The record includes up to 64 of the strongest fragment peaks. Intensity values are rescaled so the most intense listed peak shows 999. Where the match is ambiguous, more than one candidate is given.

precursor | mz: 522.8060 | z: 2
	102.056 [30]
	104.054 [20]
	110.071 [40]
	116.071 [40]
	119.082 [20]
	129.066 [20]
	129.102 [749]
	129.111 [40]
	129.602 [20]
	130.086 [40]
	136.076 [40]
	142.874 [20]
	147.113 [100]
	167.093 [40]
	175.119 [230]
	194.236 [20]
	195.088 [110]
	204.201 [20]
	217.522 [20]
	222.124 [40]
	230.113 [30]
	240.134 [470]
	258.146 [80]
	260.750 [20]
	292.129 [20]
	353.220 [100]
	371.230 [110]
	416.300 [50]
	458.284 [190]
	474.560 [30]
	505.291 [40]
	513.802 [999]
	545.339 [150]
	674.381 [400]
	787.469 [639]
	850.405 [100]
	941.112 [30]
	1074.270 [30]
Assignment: EKLEELKR (0.90)
Molecular formula: C45H81N13O15 | Calculated mass: 1043.5975 Da | Matched intensity: 67% | Bonds covered: 6 of 7 | Measured neutral mass: 1043.597 Da | Order taken from the database: L6-K7
Peak identities:
m/z 175.119: y(1) +R
m/z 416.300: y(3) +LK
m/z 545.339: y(4) +E
m/z 674.381: y(5) +E
m/z 787.469: y(6) +L
m/z 458.284: y(7)^2+ +K
m/z 258.146: b(2) +EK
m/z 371.230: b(3) +L
m/z 240.134: b(2)-H2O
m/z 353.220: b(3)-H2O
m/z 102.056: a(1)
m/z 513.802: precursor-H2O^2+

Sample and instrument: The biological source of the sample is Mus musculus. Recorded for this sample: material: brain. Protease used: trypsin. Run on Q Exactive.